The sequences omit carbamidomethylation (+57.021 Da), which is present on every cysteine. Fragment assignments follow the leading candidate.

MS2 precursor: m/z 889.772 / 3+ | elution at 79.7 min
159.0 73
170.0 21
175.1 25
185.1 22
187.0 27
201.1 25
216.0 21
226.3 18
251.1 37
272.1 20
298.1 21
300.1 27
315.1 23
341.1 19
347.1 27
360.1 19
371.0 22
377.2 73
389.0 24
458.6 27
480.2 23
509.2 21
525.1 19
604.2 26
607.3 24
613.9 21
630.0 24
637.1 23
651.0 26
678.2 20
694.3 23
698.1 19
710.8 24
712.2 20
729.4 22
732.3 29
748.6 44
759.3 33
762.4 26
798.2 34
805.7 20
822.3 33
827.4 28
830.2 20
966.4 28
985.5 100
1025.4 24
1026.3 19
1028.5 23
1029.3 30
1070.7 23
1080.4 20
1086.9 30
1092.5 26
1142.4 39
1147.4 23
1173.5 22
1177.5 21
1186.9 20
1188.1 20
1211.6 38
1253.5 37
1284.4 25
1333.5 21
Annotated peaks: 1028.5 y8, 1142.4 y9, 1173.5 y19^2, 251.1 b2, 607.3 b5, 678.2 b6, 822.3 b8, 985.5 b9, 1211.6 b11, 694.3 y5-NH3, 480.2 a4, 1080.4 y18^2 or b10-H2O, 159.0 imm. W
Possible sequences:
  HLAWVASGYIIWQNSTENTWYK (0.99)
Theoretical neutral mass: 2666.2918 Da; Intensity explained: 27%; Observed mass: 2666.294 Da

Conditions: Protease used: trypsin. Fragmentation | HCD. Fragments were measured at unit resolution, so match them within 0.5 m/z.